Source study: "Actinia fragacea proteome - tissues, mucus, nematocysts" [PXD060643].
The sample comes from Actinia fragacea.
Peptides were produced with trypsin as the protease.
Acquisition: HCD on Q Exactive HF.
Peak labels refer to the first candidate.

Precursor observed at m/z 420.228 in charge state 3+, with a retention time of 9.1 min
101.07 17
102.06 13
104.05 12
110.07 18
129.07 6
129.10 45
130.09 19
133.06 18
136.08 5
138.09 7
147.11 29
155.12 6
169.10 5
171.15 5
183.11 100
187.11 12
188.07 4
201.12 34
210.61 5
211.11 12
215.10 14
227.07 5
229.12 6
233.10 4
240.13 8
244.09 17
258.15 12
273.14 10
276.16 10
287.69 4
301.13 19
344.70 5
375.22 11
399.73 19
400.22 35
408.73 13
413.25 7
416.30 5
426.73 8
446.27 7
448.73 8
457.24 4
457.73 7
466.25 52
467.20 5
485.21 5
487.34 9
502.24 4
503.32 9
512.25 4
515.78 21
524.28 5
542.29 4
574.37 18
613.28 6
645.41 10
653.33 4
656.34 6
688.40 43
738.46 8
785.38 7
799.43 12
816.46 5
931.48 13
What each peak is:
147.11  y1 +K
276.16  y2 +E
375.22  y3 +V
503.32  y4 +K
688.40  y6 +GQ
344.70  y6++
816.46  y7 +Q
408.73  y7++
931.48  y8 +D
466.25  y8++
515.78  y9++ +V
229.12  b2 +EV
129.10  y1-H2O
130.09  y1-NH3
258.15  y2-H2O
799.43  y7-NH3
399.73  y7-H2O++
400.22  y7-NH3++
457.24  y8-H2O++
457.73  y8-NH3++
211.11  b2-H2O
102.06  a1
201.12  a2
187.11  internal VD-CO
215.10  internal VD
244.09  internal DQ
413.25  internal GQKV
101.07  imm. Q
First choice: EVVDQGQKVEK - 99%
Backbone bonds with an ion: 8 of 10
Order not fixed by the main ion series: E1-V2, G6-Q7